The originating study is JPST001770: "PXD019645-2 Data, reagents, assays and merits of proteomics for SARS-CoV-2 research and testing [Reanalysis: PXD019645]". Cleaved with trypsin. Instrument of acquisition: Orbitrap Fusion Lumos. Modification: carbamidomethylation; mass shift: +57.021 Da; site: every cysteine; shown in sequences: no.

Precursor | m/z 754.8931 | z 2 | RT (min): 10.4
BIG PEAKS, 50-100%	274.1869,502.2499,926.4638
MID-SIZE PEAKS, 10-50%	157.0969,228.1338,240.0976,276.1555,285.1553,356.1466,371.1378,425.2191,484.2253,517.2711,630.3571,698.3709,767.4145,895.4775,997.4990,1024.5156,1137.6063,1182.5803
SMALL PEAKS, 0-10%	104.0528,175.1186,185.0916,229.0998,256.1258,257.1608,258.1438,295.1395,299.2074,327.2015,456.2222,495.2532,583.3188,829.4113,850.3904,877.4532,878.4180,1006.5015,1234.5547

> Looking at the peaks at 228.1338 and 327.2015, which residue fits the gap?
The gap comes to 99.0677. The residue that fits is valine (V), residue mass 99.0684.

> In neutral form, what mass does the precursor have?
1507.772 Da, i.e. (m/z − 1.00728) × 2.

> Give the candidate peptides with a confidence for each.
- GGLVGQAPMPVPEEK [firm, 99%]

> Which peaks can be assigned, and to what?
104.0528  imm(M)
157.0969  VG internal
228.1338  b3
229.0998  PM internal
258.1438  y2-H2O
276.1555  y2
285.1553  VGQ internal
299.2074  a4
327.2015  b4
356.1466  PEE internal
425.2191  PMPV internal
495.2532  b6-NH3
502.2499  y4
583.3188  b7
698.3709  y6
829.4113  y7
926.4638  y8
997.4990  y9
1182.5803  y11

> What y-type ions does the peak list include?
y2, y4, y6, y7, y8, y9 and y11.